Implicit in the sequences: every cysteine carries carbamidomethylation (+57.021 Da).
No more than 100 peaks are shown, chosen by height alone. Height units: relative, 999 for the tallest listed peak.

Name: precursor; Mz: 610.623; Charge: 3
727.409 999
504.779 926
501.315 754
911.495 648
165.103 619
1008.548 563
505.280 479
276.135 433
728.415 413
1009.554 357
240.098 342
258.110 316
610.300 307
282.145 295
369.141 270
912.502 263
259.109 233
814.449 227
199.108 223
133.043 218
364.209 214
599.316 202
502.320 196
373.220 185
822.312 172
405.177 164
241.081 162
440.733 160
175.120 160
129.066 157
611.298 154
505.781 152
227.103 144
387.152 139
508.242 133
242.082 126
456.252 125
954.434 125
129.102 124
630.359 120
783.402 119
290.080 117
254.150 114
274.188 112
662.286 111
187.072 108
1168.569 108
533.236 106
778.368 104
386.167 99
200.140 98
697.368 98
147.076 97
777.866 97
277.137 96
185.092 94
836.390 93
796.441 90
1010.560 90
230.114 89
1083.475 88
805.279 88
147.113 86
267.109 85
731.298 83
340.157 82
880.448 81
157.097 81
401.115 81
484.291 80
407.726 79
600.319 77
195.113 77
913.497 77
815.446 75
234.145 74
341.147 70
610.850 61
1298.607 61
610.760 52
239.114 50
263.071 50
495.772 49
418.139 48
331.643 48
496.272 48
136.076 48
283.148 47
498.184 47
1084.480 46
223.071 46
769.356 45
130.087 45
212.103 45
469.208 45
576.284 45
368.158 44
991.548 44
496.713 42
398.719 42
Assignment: FQEQECPPSPEPTRK
Confidence: confident, 99%
Molecular formula: C78H120N22O27S; Monoisotopic mass: 1828.8414 Da; Explained intensity: 71%; Cleavages seen: 11 of 14; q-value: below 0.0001; Source protein: Ras-related protein R-Ras2 (Rras2, P62071); Protein positions: 178-192; Organism: Mus musculus; Precursor neutral mass: 1828.847 Da
Peak assignments: 129.102 (y1-H2O+), 130.087 (y1-NH3+), 133.043 (Imm-C(cam)), 147.113 (y1+), 157.097 (PS-CO internal), 185.092 (PS internal), 195.113 (PP internal), 199.108 (PT internal), 227.103 (PE internal), 230.114 (QE-CO internal), 240.098 (QE-H2O internal), 258.110 (QE internal), 259.109 (b2-NH3+), 276.135 (b2+), 277.137 (b2+ 13C), 282.145 (PPS internal), 283.148 (PPS internal 13C), 290.080 (EC internal), 364.209 (y6++), 368.158 (QEQ-H2O internal), 369.141 (EQE-H2O internal), 386.167 (QEQ internal), 387.152 (EQE internal), 398.719 (y7-H2O++), 405.177 (b3+), 407.726 (y7++), 418.139 (QEC internal), 456.252 (y8++), 484.291 (y4-NH3+), 495.772 (y9-H2O++), 496.272 (y9-H2O++ 13C), 501.315 (y4+), 502.320 (y4+ 13C), 504.779 (y9++), 505.280 (y9++ 13C), 505.781 (y9++ 13C2), 508.242 (PPSPE internal), 533.236 (b4+), 576.284 (y10-NH3++), 630.359 (y5+), 727.409 (y6+), 728.415 (y6+ 13C), 769.356 (y13-NH3++), 777.866 (y13++), 778.368 (y13++ 13C), 805.279 (b6-NH3+), 814.449 (y7+), 815.446 (y7+ 13C), 822.312 (b6+), 911.495 (y8+), 912.502 (y8+ 13C), 913.497 (y8+ 13C2), 1008.548 (y9+), 1009.554 (y9+ 13C), 1010.560 (y9+ 13C2), 1168.569 (y10+)

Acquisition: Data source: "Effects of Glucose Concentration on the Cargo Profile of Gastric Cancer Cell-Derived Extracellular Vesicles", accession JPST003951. Derived from Mus musculus. The sample: strain: GAN-KP gastric cancer cells; material: extracellular vesicles from conditioned medium. Digest: trypsin. The mass spectrometer used for acquisition was Q Exactive.